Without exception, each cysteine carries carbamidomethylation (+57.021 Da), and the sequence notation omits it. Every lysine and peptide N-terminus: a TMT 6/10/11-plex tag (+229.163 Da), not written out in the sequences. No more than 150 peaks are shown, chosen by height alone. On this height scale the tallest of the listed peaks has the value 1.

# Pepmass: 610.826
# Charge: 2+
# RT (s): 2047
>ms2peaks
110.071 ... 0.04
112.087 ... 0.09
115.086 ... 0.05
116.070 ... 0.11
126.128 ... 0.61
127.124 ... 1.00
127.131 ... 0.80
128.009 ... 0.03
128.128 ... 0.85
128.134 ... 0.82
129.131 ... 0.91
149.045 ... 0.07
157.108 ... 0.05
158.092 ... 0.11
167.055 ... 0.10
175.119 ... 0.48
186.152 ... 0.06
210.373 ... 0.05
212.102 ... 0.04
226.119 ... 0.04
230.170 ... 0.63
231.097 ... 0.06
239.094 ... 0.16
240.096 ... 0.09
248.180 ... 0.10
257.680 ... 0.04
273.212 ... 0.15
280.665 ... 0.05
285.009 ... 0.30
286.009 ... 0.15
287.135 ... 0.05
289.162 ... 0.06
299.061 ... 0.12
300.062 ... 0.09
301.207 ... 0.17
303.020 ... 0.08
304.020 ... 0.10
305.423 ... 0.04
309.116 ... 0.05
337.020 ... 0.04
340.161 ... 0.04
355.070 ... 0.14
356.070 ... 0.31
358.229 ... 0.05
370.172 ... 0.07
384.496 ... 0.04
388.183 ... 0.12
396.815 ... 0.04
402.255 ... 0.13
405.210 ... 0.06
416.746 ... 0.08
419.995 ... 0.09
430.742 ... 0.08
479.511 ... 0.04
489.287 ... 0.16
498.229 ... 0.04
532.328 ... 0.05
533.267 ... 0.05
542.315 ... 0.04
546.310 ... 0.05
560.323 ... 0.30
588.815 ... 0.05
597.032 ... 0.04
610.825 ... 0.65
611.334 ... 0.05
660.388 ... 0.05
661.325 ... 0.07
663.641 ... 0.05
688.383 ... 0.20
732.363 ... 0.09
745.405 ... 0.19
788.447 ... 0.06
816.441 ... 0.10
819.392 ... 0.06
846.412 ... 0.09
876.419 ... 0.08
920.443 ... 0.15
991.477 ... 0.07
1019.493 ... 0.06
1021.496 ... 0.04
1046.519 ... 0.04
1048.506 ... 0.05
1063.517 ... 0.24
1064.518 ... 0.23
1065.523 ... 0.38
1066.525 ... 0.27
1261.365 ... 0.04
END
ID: ATSAQGATER
ID confidence: very high, 99%
Modifications: only the fixed ones
Calculated mass: 1219.6360 Da
Intensity explained: 65%
Protein match: Protein WWC3 (WWC3, Q9ULE0)
Taxon: Homo sapiens
Observed mass: 1219.637 Da
Residues the ladder does not order: T8-E9
Ions assigned:
Imm-R-NH3	112.09
reporter ion	126.13
reporter ion	127.12
reporter ion	127.13
reporter ion	128.13
reporter ion	128.13
reporter ion	129.13
y1-H2O	157.11
y1-NH3	158.09
y1	175.12
whole tag	230.17
a1	273.21
y2-NH3	287.14
b1	301.21
y3-NH3	388.18
b2	402.26
y3	405.21
b3	489.29
a4	532.33
y5	533.27
b4-H2O	542.32
b4	560.32
p^2	610.83
a5	660.39
y6	661.33
b5	688.38
y7	732.36
b6	745.41
a7	788.45
b7	816.44
y8	819.39
y9	920.44

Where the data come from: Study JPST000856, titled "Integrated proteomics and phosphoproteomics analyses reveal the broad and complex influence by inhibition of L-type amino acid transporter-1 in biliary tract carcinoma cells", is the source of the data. Organism(s): Homo sapiens. Conditions of this sample: strain: KKU-055; material: biliary tract cancer cells; extract: whole proteome. Proteins were subjected to digestion with trypsin. Acquisition was done on Q Exactive.